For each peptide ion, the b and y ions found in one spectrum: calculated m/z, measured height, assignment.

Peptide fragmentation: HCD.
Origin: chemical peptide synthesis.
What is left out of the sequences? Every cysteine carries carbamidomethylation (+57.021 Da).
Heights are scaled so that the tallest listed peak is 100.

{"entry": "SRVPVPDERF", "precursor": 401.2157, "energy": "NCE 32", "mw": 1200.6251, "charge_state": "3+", "mass": [166.086, 172.108, 220.634, 226.119, 244.140, 322.187, 332.158, 343.209, 440.262, 451.230, 539.330, 566.257, 663.310], "intensity": [2, 1, 4, 1, 22, 7, 15, 100, 4, 48, 16, 26, 41], "ann": ["y1", "b3++", "b4++", "y3++", "b2", "y2", "y5++", "b3", "b4", "y3", "b5", "y4", "y5"]}

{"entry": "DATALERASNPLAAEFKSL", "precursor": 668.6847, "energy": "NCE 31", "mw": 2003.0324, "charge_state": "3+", "mass": [132.102, 187.071, 219.134, 288.119, 347.229, 359.156, 379.196, 383.211, 414.714, 458.230, 472.240, 488.279, 494.297, 515.252, 563.778, 588.817, 601.283, 620.320, 623.340, 624.335, 655.839, 691.357, 694.377, 702.386, 765.414, 766.907, 823.449, 828.421, 858.968, 878.498, 909.491, 915.453, 936.976, 975.551, 1029.496, 1239.633], "intensity": [13, 31, 19, 28, 31, 14, 3, 1, 2, 4, 7, 46, 30, 22, 35, 3, 1, 7, 20, 7, 9, 3, 58, 4, 100, 18, 25, 7, 30, 10, 19, 14, 4, 15, 98, 3], "ann": ["y1", "b2", "y2", "b3", "y3", "b4", "b7++", "y7++", "b8++", "b9++", "b5", "y9++", "y4", "b10++", "b11++", "y11++", "b6", "b12++", "y5", "y12++", "b13++", "b14++", "y6", "y13++", "y7", "y14++", "y15++", "b8", "y16++", "y8", "y17++", "b9", "b18++", "y9", "b10", "b12"]}

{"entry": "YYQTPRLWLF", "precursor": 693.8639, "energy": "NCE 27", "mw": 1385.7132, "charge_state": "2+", "mass": [166.086, 279.170, 327.134, 455.193, 461.743, 465.250, 530.801, 554.782, 556.240, 611.324, 612.332, 734.435, 809.394, 831.488, 922.478, 932.535, 1060.594, 1108.557, 1221.641, 1223.657], "intensity": [25, 22, 30, 19, 2, 2, 3, 6, 10, 12, 2, 4, 4, 83, 12, 73, 100, 41, 20, 11], "ann": ["y1", "y2", "b2", "b3", "b7++", "y3", "y8++", "b8++", "b4", "b9++", "y9++", "y5", "b6", "y6", "b7", "y7", "y8", "b8", "b9", "y9"]}

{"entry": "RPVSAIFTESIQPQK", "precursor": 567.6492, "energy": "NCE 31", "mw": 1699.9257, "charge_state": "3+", "mass": [147.113, 275.171, 312.695, 372.224, 386.229, 436.753, 440.262, 500.283, 501.274, 511.299, 544.790, 613.367, 624.383, 700.399, 771.451, 829.441, 872.499, 930.489, 1001.541, 1077.557, 1088.573], "intensity": [14, 6, 2, 88, 6, 8, 2, 10, 2, 53, 2, 16, 100, 47, 44, 25, 14, 27, 6, 7, 3], "ann": ["y1", "y2", "b6++", "y3", "b7++", "b8++", "b4", "y4", "b9++", "b5", "b10++", "y5", "b6", "y6", "b7", "y7", "b8", "y8", "b9", "y9", "b10"]}

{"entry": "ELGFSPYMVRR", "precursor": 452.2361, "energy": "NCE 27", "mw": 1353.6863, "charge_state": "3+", "mass": [175.119, 243.134, 281.168, 362.700, 411.226, 454.742, 528.276, 556.787, 561.329, 724.392, 821.445], "intensity": [6, 3, 1, 2, 34, 80, 12, 100, 2, 1, 1], "ann": ["y1", "b2", "y4++", "y5++", "y6++", "y7++", "y8++", "y9++", "y4", "y5", "y6"]}

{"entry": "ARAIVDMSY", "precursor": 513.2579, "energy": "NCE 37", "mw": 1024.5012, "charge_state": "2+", "mass": [182.081, 228.146, 256.171, 269.113, 299.183, 412.267, 511.335, 626.362, 757.403, 844.435], "intensity": [50, 2, 1, 20, 2, 8, 7, 100, 18, 6], "ann": ["y1", "b2", "b5++", "y2", "b3", "b4", "b5", "b6", "b7", "b8"]}

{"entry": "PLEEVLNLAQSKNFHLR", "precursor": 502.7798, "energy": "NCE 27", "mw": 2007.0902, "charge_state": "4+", "mass": [175.119, 211.144, 213.135, 286.669, 288.203, 340.187, 343.690, 343.858, 367.537, 405.232, 407.738, 425.262, 443.246, 451.254, 469.229, 480.941, 513.963, 515.283, 550.802, 556.978, 568.298, 572.330, 574.305, 599.992, 607.344, 637.686, 664.365, 681.382, 686.373, 718.891, 720.907, 770.441, 795.425, 814.468, 834.963, 899.484, 901.500, 908.509, 979.546, 1029.559, 1100.596], "intensity": [4, 8, 1, 1, 4, 9, 1, 2, 7, 7, 3, 5, 10, 17, 28, 5, 2, 33, 100, 1, 57, 4, 1, 2, 42, 2, 68, 17, 9, 1, 14, 5, 23, 3, 4, 1, 7, 4, 1, 2, 2], "ann": ["y1", "b2", "y3++", "y4++", "y2", "b3", "y5++", "y8+++", "y9+++", "y10+++", "y6++", "y3", "y11+++", "y7++", "b4", "y12+++", "y13+++", "y8++", "y9++", "y14+++", "b5", "y4", "b15+++", "y15+++", "y10++", "y16+++", "y11++", "b6", "y5", "b13++", "y12++", "y13++", "b7", "y6", "y14++", "y15++", "y7", "b8", "b9", "y8", "y9"]}

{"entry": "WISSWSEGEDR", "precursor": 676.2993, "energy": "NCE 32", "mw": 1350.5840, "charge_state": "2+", "mass": [175.119, 290.146, 300.171, 387.203, 419.188, 439.686, 476.210, 605.253, 660.314, 692.285, 878.364, 965.396, 1052.428, 1165.512, 1177.480], "intensity": [10, 5, 12, 2, 1, 1, 11, 6, 1, 23, 13, 15, 100, 11, 1], "ann": ["y1", "y2", "b2", "b3", "y3", "y7++", "y4", "y5", "b5", "y6", "y7", "y8", "y9", "y10", "b10"]}

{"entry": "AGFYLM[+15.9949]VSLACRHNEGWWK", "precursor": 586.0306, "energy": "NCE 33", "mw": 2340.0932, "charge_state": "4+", "mass": [129.066, 147.113, 276.134, 333.192, 515.246, 519.271, 576.293, 634.975, 636.788, 672.307, 689.329, 699.317, 705.336, 728.849, 772.365, 821.899, 895.417, 951.959, 956.437, 1033.490], "intensity": [16, 32, 15, 28, 6, 4, 27, 17, 15, 34, 4, 6, 6, 31, 86, 100, 60, 21, 5, 6], "ann": ["b2", "y1", "b3", "y2", "y12+++", "y3", "y4", "y15+++", "y9++", "y10++", "y16+++", "b6", "y5", "y11++", "y12++", "y13++", "y14++", "y15++", "y7", "y16++"]}